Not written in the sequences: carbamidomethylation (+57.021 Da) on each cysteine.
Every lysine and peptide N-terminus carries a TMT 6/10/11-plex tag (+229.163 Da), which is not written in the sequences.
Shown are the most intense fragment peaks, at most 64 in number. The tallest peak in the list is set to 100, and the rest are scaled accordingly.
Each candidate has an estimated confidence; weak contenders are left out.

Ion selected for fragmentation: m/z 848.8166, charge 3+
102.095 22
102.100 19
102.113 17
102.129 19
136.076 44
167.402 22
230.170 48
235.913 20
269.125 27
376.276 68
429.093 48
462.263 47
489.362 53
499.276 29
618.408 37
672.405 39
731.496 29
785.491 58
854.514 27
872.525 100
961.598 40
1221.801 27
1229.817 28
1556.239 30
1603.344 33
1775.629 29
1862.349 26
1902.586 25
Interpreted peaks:
872.525,b6
376.276,y1
785.491,b5
489.362,y2
462.263,b2
961.598,y6
672.405,b4
618.408,y3
731.496,y4
854.514,b6-H2O
Leading candidate: TMPILSPGNTQTLTELELK
Assignment confidence: 90%
Runners-up: n/a
Modifications: only the fixed ones
Mass error: -0.3 ppm
Matched intensity: 49%
Backbone bonds with an ion: 9 of 18
Measured neutral mass: 2543.428 Da
Order not shown by the fragments: T1-M2, P3-I4, P7-L13, T14-E15

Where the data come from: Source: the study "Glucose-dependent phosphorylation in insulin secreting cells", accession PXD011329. Species: Rattus norvegicus. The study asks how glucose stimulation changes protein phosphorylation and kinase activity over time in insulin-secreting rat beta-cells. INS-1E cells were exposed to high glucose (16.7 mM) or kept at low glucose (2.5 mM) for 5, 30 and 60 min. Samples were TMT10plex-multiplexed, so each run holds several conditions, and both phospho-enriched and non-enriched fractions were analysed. Sample conditions: strain: INS-1E; material: cell lysate; medium: Krebs-Ringer bicarbonate HEPES buffer; multiplexed conditions: high glucose 16.7 mM and low glucose 2.5 mM at 5, 30 and 60 min. The digest was prepared with trypsin. Acquisition instrument: LTQ Orbitrap Elite.